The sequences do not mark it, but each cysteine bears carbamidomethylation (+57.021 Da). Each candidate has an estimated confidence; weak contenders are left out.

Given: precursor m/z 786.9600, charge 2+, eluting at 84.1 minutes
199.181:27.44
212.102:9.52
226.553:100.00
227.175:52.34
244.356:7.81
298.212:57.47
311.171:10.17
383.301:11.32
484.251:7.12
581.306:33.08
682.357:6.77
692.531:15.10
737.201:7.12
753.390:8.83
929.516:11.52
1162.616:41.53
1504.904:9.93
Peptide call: LLALPNVVATPHIGAS (0.90)
PTMs: none; Elemental formula: C72H121N19O20; Matched intensity: 61%; Backbone bonds with an ion: 7 of 15; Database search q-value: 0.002; Specificity: one end was not made by the enzyme
Assignments:
298.212	b_3
227.175	b_2
1162.616	y_12
581.306	y_6
199.181	a_2
311.171	internal PNV
212.102	internal PN
753.390	y_8
484.251	y_5
682.357	y_7

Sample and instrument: Experimental condition: organism: Fervidobacterium sp; strain: DSM 21710; genome: CP126500. The proteins had been digested by trypsin. Analysis was carried out on Orbitrap Exploris 480.